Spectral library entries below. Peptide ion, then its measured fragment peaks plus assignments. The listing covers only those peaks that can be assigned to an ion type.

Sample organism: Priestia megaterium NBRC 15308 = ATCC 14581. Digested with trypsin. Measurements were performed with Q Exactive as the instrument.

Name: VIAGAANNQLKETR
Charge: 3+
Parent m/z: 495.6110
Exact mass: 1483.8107
112.087 (2) = imm(R-NH3)
115.087 (3) = internal-AA-CO
129.066 (13) = internal-AG
143.081 (2) = internal-AA
158.092 (4) = y1-NH3+
175.119 (16) = y1+
185.165 (100) = a2+
186.087 (5) = internal-AN
200.103 (23) = internal-AGA
213.160 (21) = b2+
229.094 (2) = internal-NN
242.150 (2) = internal-QL
243.109 (3) = internal-NQ
258.156 (2) = y2-H2O+
259.140 (3) = y2-NH3+
276.166 (50) = y2+
356.192 (2) = internal-NQL
357.149 (2) = internal-NNQ
387.198 (4) = y3-H2O+
405.209 (17) = y3+
516.272 (2) = y4-NH3+
533.304 (18) = y4+
646.387 (16) = y5+
756.438 (2) = y6-H2O+
757.420 (7) = y6-NH3+
774.446 (8) = y6+
871.460 (6) = y7-NH3+
888.488 (16) = y7+
985.505 (12) = y8-NH3+
1002.532 (18) = y8+
1056.546 (5) = y9-NH3+
1073.566 (12) = y9+
1144.606 (4) = y10+
1184.606 (2) = y11-NH3+
1201.627 (6) = y11+
1255.638 (3) = y12-NH3+
1272.665 (7) = y12+
//
Assignment confidence: 99%

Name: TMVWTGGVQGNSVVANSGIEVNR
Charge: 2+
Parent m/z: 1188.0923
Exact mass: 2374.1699
175.118 (19) = y1+
205.100 (26) = a2+
233.095 (40) = b2+
272.135 (10) = y2-NH3+
289.162 (16) = y2+
332.164 (18) = b3+
388.230 (24) = y3+
517.270 (31) = y4+
687.372 (20) = y6+
774.400 (7) = y7+
888.453 (41) = y8+
942.469 (15) = y9-NH3+
959.485 (100) = y9+
1058.565 (89) = y10+
1415.718 (86) = y14+
1858.942 (15) = b19+
//
Assignment confidence: 99%